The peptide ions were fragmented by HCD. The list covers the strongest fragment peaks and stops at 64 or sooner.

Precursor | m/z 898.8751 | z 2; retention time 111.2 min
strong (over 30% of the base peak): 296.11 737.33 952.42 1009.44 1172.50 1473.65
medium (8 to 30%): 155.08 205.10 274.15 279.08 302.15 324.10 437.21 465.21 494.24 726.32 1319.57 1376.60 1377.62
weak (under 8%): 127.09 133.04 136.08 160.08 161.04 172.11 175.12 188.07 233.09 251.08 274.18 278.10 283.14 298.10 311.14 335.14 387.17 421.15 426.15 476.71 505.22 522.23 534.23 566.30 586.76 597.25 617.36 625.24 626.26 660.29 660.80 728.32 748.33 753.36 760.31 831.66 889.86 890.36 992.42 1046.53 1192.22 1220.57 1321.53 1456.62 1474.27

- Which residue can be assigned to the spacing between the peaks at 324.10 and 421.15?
  Gap 97.05: proline (P), residue mass 97.05.

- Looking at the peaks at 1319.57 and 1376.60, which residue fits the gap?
  The match is glycine (G): gap 57.03, residue mass 57.02.

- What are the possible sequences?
  C[Carbamidomethyl]YPGFYGPEC[Carbamidomethyl]EYVR
P(correct): 99%
Not ruled out: none

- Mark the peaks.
  127.09,internal PG-CO
133.04,a1
136.08,imm Y
155.08,internal PG
175.12,y1
205.10,internal GF
274.18,y2
283.14,internal FY-CO
296.11,a2
302.15,internal PGF
311.14,internal FY
324.10,b2
421.15,b3
465.21,internal YPGF
476.71,y7²⁺
505.22,y8²⁺
522.23,internal PGFYG
566.30,y4
586.76,y9²⁺
597.25,a5
625.24,b5
660.29,y10²⁺
660.80,y10²⁺ 13C
726.32,y5
728.32,y12-H2O²⁺
737.33,y12²⁺
889.86,p-H2O²⁺
890.36,p-NH3²⁺
952.42,y7
992.42,y8-NH3
1009.44,y8
1172.50,y9
1319.57,y10
1376.60,y11
1456.62,y12-NH3
1473.65,y12

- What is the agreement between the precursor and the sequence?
  Calculated m/z: 898.8740; error: +1.2 ppm.

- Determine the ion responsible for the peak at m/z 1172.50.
  m/z 1172.50 is identified as y9, representing the last 9 residues (YGPECEYVR), charge 1+.

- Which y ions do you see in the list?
  y1, y2, y4, y5, y7, y8, y9, y10, y11 and y12.